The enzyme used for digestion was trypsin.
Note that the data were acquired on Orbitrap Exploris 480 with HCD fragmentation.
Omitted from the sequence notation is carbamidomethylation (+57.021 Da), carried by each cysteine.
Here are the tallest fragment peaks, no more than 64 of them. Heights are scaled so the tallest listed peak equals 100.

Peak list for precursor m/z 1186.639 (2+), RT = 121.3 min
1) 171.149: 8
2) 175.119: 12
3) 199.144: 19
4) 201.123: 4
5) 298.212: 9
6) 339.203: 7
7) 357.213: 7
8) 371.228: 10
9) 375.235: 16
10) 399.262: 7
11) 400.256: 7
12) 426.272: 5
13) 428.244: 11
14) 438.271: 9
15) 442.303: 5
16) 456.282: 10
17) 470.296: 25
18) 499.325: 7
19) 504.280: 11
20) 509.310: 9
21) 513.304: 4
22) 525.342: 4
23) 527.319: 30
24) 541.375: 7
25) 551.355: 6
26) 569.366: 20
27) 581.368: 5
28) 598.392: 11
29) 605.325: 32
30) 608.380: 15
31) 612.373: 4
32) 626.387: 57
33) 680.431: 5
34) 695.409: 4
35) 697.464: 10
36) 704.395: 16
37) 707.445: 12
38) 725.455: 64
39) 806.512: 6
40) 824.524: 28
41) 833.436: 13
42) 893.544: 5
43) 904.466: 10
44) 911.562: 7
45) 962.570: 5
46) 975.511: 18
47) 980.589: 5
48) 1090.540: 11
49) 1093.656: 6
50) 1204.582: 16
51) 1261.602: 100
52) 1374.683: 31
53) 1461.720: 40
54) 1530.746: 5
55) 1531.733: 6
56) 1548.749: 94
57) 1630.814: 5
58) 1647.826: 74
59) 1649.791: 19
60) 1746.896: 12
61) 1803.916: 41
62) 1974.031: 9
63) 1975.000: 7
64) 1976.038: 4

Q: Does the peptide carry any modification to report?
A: Nope.

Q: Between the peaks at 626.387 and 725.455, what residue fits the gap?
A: The separation is 99.068, consistent with valine (V) at residue mass 99.068.

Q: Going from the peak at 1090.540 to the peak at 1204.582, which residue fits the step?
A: It works out to 114.042, which fits asparagine (N) (residue mass 114.043).

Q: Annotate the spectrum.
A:
m/z 1261.602: y12
m/z 1548.749: y15
m/z 1647.826: y16
m/z 725.455: b8
m/z 626.387: b7
m/z 1803.916: y18
m/z 1461.720: y14
m/z 605.325: y5
m/z 1374.683: y13
m/z 824.524: b9
m/z 569.366: b6
m/z 199.144: b2
m/z 975.511: y9
m/z 1204.582: y11
m/z 704.395: y6
m/z 375.235: y3
m/z 608.380: b7-H2O
m/z 833.436: y7
m/z 707.445: b8-H2O
m/z 1746.896: y17
m/z 175.119: y1
m/z 598.392: a7
m/z 1090.540: y10
m/z 504.280: y4
m/z 697.464: a8
m/z 456.282: b5
m/z 904.466: y8
m/z 371.228: int(VTGL)
m/z 298.212: b3
m/z 438.271: b5-H2O
m/z 1974.031: y20
m/z 171.149: a2
m/z 399.262: b4
m/z 911.562: b10
m/z 541.375: a6
m/z 357.213: int(VVTG)
m/z 1093.656: b12-H2O
m/z 551.355: b6-H2O
m/z 1531.733: y15-NH3
m/z 806.512: b9-H2O
m/z 893.544: b10-H2O
m/z 1530.746: y15-H2O
m/z 201.123: int(VT)

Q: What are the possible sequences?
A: VVVTGLGVVSSIGNDAAEVTESLR
Probability: 0.99

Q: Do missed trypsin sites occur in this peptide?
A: Zero missed sites.

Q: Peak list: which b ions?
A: b2, b3, b4, b5, b6, b7, b8, b9 and b10.